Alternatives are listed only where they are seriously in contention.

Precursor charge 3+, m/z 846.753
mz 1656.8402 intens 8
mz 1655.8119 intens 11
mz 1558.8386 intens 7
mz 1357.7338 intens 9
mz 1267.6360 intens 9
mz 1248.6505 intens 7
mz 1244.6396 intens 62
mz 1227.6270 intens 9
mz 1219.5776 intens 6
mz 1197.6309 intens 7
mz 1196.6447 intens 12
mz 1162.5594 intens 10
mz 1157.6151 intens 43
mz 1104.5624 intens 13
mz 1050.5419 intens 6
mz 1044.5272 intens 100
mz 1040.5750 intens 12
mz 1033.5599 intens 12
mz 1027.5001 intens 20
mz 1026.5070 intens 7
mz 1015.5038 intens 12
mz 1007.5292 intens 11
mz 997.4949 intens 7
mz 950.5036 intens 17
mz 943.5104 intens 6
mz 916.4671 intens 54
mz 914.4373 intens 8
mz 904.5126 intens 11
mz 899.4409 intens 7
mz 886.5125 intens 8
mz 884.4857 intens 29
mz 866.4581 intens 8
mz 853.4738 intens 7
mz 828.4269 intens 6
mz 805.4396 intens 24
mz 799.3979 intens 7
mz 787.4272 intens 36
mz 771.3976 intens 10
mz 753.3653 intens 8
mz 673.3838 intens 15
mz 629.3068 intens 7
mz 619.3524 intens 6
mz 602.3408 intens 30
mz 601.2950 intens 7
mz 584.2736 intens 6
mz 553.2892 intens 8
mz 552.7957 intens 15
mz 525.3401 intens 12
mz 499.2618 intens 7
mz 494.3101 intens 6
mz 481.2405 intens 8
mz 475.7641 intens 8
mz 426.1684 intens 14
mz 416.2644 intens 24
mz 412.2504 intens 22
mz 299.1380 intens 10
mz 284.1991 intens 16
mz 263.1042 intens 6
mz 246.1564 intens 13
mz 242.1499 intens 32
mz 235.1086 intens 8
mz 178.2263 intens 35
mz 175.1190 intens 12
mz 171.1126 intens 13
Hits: not identified

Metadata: Biological source: Pyropia haitanensis. Experimental condition: material: thalli; treatment: hydrated (control). The protease here was trypsin. Instrument = Orbitrap Fusion Lumos; fragmentation = HCD.